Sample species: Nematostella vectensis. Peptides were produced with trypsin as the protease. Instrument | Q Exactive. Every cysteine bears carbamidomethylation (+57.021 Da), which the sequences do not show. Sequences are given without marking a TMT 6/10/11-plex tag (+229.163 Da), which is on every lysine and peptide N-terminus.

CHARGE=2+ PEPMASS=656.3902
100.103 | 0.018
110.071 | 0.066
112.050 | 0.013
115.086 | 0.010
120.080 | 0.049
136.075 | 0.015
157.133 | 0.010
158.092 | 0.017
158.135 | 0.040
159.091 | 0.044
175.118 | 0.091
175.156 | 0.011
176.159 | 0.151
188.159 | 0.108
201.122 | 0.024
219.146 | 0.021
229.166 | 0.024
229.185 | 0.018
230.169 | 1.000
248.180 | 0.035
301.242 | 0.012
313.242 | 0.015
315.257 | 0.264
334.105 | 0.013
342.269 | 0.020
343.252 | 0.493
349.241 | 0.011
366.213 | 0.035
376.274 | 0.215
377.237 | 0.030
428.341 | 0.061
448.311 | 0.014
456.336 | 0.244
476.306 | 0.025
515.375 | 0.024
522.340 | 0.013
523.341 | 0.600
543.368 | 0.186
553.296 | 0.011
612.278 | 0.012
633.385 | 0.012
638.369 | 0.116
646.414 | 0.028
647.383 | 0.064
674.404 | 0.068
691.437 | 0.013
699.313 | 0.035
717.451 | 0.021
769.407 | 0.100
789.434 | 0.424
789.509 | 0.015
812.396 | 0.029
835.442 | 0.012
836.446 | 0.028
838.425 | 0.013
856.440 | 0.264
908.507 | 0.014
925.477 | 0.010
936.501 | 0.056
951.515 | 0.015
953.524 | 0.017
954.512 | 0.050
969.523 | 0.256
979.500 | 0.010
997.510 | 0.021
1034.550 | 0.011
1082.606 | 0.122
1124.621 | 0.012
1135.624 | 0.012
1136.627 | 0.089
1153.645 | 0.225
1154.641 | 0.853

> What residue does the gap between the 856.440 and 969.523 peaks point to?
Spacing 113.083 -> leucine or isoleucine (L/I), residue mass 113.084.

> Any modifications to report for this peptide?
No modification to report.

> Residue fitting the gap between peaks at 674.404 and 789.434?
The interval measures 115.030 and matches aspartate (D), residue mass 115.027.

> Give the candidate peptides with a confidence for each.
LLSMDFK [near certain, 99%]

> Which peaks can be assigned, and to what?
230.169 is cleaved tag, 523.341 is y2, 343.252 is b1, 789.434 is b5, 856.440 is y5, 315.257 is a1, 969.523 is y6, 456.336 is b2, 376.274 is y1, 543.368 is b3, 638.369 is y3, 769.407 is y4, 674.404 is b4, 647.383 is p-H2O²⁺, 428.341 is a2, 936.501 is b6, 120.080 is immonium F, 646.414 is a4, 515.375 is a3, 201.122 is internal LS, 951.515 is y6-H2O, 908.507 is a6, 334.105 is internal SMD, 838.425 is y5-H2O

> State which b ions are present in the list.
b1, b2, b3, b4, b5 and b6.

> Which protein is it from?
RNA helicase (NEMVEDRAFT_v1g167719, A7S8H2), residues 201 to 207.

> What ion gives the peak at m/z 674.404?
m/z 674.404, ion b4, the first 4 residues (LLSM), charge 1+.

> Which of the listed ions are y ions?
y1, y2, y3, y4, y5 and y6.